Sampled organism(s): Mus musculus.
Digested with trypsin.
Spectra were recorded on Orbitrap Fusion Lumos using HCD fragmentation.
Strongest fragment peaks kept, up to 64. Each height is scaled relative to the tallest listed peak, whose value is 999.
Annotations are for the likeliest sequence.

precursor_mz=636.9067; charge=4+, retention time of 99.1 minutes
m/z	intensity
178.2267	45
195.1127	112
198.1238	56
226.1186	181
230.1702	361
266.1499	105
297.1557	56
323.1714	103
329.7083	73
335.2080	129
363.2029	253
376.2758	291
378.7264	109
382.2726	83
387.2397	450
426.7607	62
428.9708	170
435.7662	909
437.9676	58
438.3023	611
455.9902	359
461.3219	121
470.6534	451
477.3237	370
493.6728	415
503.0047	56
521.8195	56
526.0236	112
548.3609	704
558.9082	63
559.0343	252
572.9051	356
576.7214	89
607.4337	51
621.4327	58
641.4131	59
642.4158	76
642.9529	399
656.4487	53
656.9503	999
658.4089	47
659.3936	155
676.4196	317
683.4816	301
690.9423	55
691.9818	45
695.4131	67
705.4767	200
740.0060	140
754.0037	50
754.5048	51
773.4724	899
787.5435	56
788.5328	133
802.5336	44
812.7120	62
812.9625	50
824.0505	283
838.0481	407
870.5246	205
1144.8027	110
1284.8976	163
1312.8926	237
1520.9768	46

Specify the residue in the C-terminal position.
K, lysine.

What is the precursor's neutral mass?
2543.598 Da, which is the difference m/z − 1.00728 multiplied by 4.

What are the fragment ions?
- b6^2+, 656.9503
- y6^2+, 435.7662
- y5, 773.4724
- y3, 548.3609
- b6^3+, 438.3023
- b7^3+, 470.6534
- y5^2+, 387.2397
- b10^2+, 838.0481
- y2, 477.3237
- cleaved tag, 230.1702
- b4^2+, 572.9051
- y4, 676.4196
- y1, 376.2758
- internal-PAPP, 363.2029
- b10^3+, 559.0343
- b6, 1312.8926
- y6, 870.5246
- b7^2+, 705.4767
- internal-PQ, 226.1186
- a6, 1284.8976
- y4-17, 659.3936
- internal-PP, 195.1127
- b4, 1144.8027
- y5-17^2+, 378.7264
- internal-PAP, 266.1499
- internal-PPQ, 323.1714
- b4^3+, 382.2726
- y4-18^2+, 329.7083
- y6-18^2+, 426.7607
- b5^2+, 621.4327
- internal-PQ-28, 198.1238
- internal-PQA, 297.1557
- b3, 787.5435
- b8^3+, 503.0047
- b8^2+ isotope, 754.5048
- b8^2+, 754.0037
- y4-18, 658.4089
- b9^2+, 802.5336

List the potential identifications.
  [+229.1629]-SIK[+229.1629]K[+229.1629]PAPPPAPPQATK[+229.1629]	99%

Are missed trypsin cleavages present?
1: after K3.

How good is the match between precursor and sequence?
The computed m/z is 636.9066; the error is therefore +0.1 ppm.

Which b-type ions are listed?
b3, b4, b5, b6, b7, b8, b9 and b10.